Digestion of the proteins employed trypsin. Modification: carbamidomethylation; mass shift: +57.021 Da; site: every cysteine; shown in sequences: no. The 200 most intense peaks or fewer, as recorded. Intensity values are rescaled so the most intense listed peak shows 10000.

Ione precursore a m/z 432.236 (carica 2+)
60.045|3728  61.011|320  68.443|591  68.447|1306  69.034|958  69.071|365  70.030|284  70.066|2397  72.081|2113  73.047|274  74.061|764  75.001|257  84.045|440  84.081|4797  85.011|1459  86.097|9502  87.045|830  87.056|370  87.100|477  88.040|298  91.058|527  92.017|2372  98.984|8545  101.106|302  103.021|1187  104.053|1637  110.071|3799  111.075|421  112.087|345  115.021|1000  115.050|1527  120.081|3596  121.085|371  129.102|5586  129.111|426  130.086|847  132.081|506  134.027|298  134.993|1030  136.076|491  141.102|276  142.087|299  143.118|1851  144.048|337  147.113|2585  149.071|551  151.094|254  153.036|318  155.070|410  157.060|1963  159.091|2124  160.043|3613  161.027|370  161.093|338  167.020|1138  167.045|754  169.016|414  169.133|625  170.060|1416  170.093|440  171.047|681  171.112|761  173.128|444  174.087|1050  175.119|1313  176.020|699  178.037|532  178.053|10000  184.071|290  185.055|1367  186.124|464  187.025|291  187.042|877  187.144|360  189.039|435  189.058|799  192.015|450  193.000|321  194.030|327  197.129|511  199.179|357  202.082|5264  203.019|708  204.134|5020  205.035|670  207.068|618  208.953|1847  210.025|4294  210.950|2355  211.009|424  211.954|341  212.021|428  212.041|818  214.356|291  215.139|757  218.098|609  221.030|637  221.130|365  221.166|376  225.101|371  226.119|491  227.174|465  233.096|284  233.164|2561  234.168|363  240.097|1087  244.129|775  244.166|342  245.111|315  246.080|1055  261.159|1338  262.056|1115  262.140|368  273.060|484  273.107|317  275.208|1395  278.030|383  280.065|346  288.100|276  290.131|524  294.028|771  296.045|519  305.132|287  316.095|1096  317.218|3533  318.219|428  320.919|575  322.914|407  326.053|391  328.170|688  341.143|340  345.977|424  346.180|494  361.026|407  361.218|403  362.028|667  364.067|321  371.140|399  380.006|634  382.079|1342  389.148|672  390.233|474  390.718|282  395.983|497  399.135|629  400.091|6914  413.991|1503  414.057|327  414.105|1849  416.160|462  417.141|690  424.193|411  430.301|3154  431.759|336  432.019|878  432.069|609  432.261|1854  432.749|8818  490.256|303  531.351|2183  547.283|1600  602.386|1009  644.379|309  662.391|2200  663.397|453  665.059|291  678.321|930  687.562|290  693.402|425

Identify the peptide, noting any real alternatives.
  SNMTILGK, probability 99%

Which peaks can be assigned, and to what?
  60.045 a1
  74.061 imm T
  84.081 imm K-NH3
  86.097 imm L/I
  87.056 imm N
  87.100 imm L/I iso1
  101.106 imm K
  104.053 imm M
  129.102 y1-H2O
  130.086 y1-NH3
  147.113 y1
  174.087 a2
  184.071 b2-H2O
  185.055 b2-NH3
  186.124 y2-H2O
  202.082 b2
  204.134 y2
  305.132 a3
  316.095 b3-NH3
  317.218 y3
  318.219 y3 iso1
  328.170 internal MTI-H2O
  346.180 internal MTI
  416.160 b4-H2O
  417.141 b4-NH3
  430.301 y4
  531.351 y5
  644.379 y6-H2O
  662.391 y6
  663.397 y6 iso1

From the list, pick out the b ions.
b2.

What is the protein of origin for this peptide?
SH3 domain-containing protein 2 (SH3P2, Q8VWF1), residues 202 to 209.

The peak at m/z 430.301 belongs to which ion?
It is y4 at m/z 430.301: the last 4 residues (ILGK), charge 1+.